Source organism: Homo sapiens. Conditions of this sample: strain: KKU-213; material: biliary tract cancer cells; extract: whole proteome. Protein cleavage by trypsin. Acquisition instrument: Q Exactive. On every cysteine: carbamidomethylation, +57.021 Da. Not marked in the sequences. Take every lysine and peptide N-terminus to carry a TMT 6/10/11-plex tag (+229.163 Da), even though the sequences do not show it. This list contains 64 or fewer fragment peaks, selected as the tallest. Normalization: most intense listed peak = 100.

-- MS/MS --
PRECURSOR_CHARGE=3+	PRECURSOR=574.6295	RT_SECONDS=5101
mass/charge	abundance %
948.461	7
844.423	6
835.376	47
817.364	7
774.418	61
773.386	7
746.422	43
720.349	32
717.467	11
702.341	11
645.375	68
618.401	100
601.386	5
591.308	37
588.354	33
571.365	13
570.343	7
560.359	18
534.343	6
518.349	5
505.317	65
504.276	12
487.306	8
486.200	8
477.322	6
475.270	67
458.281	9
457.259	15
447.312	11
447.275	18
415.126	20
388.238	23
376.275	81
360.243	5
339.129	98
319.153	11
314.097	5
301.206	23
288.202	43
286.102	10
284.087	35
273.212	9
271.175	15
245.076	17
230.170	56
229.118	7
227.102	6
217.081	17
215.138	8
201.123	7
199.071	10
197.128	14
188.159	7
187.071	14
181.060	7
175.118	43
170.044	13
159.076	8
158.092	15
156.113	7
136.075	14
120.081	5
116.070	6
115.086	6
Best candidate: ASSLGEIDESSELR 99%
Mods: only the fixed ones; Elemental formula: C68[13C]4H121N18[15N]O29; Error: -0.9 ppm; Intensity explained: 57%; Bond coverage: 12 of 13; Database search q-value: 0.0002; Measured neutral mass: 1720.867 Da
Assignments:
- y1-NH3, 158.092
- int GE-CO, 159.076
- y1, 175.118
- int GE, 187.071
- int ES-H2O, 199.071
- int SL, 201.123
- int ES, 217.081
- int ID, 229.118
- whole tag, 230.170
- int DE, 245.076
- y2-NH3, 271.175
- a1, 273.212
- y2, 288.202
- b1, 301.206
- a2, 360.243
- b2, 388.238
- a3, 447.275
- b3-H2O, 457.259
- b3, 475.270
- y4, 504.276
- a4, 560.359
- b4-H2O, 570.343
- b4, 588.354
- y5, 591.308
- b5, 645.375
- y6-H2O, 702.341
- y6, 720.349
- a6, 746.422
- b6, 774.418
- y7-H2O, 817.364
- y7, 835.376
- y8, 948.461